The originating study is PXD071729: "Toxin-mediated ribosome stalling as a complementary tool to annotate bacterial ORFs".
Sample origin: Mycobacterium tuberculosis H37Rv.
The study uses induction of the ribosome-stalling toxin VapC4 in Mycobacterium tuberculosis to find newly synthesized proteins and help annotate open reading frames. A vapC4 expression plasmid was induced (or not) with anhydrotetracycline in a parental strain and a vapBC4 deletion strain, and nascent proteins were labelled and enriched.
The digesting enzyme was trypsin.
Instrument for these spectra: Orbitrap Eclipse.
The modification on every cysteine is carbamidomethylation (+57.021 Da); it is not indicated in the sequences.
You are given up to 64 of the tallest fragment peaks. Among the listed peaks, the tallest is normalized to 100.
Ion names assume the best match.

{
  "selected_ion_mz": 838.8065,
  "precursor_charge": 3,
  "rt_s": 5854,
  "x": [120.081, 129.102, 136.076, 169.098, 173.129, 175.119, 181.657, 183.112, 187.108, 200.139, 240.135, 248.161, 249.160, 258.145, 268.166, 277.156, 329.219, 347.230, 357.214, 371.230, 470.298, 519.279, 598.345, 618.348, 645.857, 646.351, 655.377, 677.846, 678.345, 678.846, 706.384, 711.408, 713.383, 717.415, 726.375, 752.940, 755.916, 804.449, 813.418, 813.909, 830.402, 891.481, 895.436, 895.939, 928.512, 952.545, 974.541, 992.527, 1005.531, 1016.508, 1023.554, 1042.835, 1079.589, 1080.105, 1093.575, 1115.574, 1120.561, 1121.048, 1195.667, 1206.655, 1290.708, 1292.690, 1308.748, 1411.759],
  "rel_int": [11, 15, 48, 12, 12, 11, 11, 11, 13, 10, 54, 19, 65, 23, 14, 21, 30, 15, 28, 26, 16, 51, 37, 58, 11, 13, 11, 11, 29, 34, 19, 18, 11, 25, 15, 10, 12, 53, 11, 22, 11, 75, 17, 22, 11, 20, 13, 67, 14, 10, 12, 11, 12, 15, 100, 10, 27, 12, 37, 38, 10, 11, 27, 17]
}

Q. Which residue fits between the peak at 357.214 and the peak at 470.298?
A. Between the peaks lies a gap of 113.084, matching leucine or isoleucine (L/I), for which the residue mass is 113.084.

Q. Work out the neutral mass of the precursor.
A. The neutral mass is 2513.398 Da, from (m/z − 1.00728) × 3.

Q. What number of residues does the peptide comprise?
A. Peptide length = 25 residues.

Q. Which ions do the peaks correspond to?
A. 129.102 -> y1-H2O | 169.098 -> b2-H2O | 187.108 -> b2 | 240.135 -> b3-H2O | 248.161 -> y2 | 258.145 -> b3 | 268.166 -> internal PVA | 329.219 -> y3-H2O | 347.230 -> y3 | 357.214 -> b4 | 371.230 -> internal SAVL | 470.298 -> b5 | 519.279 -> y5 | 618.348 -> y6 | 713.383 -> b7 | 717.415 -> y7 | 752.940 -> b15-H2O^2 | 804.449 -> y8 | 891.481 -> y9 | 928.512 -> b9 | 992.527 -> y10 | 1093.575 -> y11 | 1195.667 -> b12 | 1206.655 -> y12 | 1308.748 -> b13

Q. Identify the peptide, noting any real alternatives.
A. {"VSAVLQDSKPVAILTTSSVVGDVTK": 0.99}

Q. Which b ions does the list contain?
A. b2, b3, b4, b5, b7, b9, b12 and b13.